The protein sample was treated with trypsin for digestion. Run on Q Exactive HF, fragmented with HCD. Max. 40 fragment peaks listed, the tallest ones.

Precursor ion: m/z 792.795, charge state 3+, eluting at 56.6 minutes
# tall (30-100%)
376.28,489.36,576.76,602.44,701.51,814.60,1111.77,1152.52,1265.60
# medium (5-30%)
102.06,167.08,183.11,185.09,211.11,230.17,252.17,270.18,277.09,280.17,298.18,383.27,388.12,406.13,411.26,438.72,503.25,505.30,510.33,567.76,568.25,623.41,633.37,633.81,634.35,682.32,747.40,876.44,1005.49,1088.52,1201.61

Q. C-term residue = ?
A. Lysine, symbol K.

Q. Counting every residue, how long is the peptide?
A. 17 residues in total.

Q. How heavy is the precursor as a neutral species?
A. Neutral mass: 2375.363 Da; formula: (m/z − 1.00728) × 3.

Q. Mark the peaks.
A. immonium E = 102.06, int. PS-H2O = 167.08, int. PS = 185.09, tag ion = 230.17, int. EM(ox) = 277.09, int. LPS-H2O = 280.17, int. LPS = 298.18, y1 = 376.28, int. EEM(ox)-H2O = 388.12, int. EEM(ox) = 406.13, int. LPSI = 411.26, y2 = 489.36, b3 = 505.30, int. PSILV = 510.33, y3 = 602.44, int. PSILVL = 623.41, y4 = 701.51, b5 = 747.40, y5 = 814.60, b6 = 876.44, b7 = 1005.49, b8-CH4SO = 1088.52, y8 = 1111.77, b8 = 1152.52, b9-CH4SO = 1201.61, b9 = 1265.60

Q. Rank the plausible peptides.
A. (tmt)-FGAQNEEM(ox)LPSILVLLK(tmt) (0.99)

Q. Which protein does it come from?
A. Coatomer subunit gamma-1 (Copg1, Q4AEF8), residues 498 to 514.

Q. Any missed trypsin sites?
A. Missed cleavages: none.

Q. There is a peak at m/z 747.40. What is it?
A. At m/z 747.40 the ion is b5, which denotes the first 5 residues (FGAQN), charge 1+.

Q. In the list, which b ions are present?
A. b3, b5, b6, b7, b8 and b9.